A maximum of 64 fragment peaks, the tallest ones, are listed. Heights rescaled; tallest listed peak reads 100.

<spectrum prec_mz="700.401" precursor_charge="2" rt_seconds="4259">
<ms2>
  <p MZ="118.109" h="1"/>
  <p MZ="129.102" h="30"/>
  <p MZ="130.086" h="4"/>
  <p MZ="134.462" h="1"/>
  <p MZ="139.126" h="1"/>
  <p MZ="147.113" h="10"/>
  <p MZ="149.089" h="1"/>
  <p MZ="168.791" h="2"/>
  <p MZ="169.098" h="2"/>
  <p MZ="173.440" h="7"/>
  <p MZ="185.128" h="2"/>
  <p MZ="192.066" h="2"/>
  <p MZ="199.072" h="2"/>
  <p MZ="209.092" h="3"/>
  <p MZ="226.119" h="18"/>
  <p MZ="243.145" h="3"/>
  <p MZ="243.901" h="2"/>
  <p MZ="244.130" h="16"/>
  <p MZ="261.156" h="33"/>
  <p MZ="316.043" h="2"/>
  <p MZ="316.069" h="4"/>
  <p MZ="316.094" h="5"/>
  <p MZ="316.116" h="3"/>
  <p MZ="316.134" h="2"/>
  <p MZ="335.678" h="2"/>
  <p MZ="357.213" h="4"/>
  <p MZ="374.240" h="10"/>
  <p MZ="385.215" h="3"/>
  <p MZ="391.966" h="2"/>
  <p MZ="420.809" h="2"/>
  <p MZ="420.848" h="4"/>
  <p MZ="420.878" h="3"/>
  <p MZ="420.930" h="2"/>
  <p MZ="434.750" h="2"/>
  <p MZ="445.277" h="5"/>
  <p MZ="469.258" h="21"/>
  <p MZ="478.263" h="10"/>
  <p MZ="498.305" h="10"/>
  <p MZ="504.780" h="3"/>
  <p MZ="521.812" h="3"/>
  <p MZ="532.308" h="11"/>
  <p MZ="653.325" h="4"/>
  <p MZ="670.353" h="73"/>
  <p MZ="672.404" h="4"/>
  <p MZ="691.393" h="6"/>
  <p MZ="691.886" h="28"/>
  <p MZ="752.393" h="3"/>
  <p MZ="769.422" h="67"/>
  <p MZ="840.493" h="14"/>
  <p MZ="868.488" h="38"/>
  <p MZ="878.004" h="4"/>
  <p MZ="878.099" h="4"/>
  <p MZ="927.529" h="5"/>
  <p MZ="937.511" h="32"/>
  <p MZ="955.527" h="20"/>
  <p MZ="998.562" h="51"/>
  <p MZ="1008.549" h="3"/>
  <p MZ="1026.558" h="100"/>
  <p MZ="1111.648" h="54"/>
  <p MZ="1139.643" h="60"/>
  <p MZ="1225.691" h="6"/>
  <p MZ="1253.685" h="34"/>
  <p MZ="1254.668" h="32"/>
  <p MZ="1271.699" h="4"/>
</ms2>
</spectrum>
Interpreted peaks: y1-H2O 129.102, y1-NH3 130.086, y1 147.113, internal AL 185.128, y2-H2O 243.145, y2-NH3 244.130, y2 261.156, b6++ 335.678, y3-NH3 357.213, y3 374.240, b7++ 385.215, b8++ 434.750, y4 445.277, b9-H2O++ 469.258, b9++ 478.263, b4 498.305, b10-H2O++ 504.780, y5 532.308, b6-NH3 653.325, b6 670.353, p-H2O++ 691.393, p-NH3++ 691.886, b7-NH3 752.393, b7 769.422, a8 840.493, b8 868.488, a9 927.529, b9-H2O 937.511, b9 955.527, a10 998.562, b10-H2O 1008.549, b10 1026.558, a11 1111.648, b11 1139.643, a12 1225.691, b12 1253.685
Call: RVIEGDVVSALNK - 0.99
Modified residues: none
Molecular formula: C60H106N18O20
Matched intensity: 86%
Bond coverage: 8 of 12
Measured neutral mass: 1398.787 Da
Order not fixed by the main ion series: R1-E4, G5-D6

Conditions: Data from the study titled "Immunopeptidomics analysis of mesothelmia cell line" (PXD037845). Sample origin: Homo sapiens. The peptides under study were measured in the absence of a protease digestion step. Acquisition instrument: Orbitrap Fusion.